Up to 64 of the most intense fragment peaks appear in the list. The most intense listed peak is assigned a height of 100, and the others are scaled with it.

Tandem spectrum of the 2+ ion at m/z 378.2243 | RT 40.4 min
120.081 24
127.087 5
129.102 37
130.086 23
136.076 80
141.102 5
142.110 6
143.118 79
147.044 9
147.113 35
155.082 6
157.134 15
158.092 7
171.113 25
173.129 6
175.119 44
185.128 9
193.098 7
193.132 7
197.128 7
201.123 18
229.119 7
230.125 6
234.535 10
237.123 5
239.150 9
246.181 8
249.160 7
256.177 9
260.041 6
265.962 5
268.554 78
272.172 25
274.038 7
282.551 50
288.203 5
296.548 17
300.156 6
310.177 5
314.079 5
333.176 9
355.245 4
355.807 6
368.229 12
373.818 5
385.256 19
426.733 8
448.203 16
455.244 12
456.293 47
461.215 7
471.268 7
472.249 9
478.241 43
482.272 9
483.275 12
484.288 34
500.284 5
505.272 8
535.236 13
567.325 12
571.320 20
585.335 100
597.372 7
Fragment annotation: 157.134 is a(2), 158.092 is y(1)-NH3, 175.119 is y(1), 185.128 is b(2), 272.172 is y(2), 482.272 is y(4)-H2O, 500.284 is y(4), 571.320 is y(5)
Candidate: ALAVEPR, 0.30 or AIALDPR, 0.25
The fragments do not clearly separate these candidates.
Observed mass: 754.434 Da

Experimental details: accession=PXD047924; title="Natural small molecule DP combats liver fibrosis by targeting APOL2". In terms of species, the sample is from Homo sapiens. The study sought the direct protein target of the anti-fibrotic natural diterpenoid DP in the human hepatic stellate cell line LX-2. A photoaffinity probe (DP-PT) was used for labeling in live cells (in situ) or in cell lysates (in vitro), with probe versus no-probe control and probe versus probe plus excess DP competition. Experimental condition: strain: LX-2; material: hepatic stellate cell lysate (in vitro labeling); comparison: 10 µM DP-PT probe versus no-probe control. The proteins were cleaved with trypsin. Mass spectrometer: Q Exactive. Fragmentation method: HCD.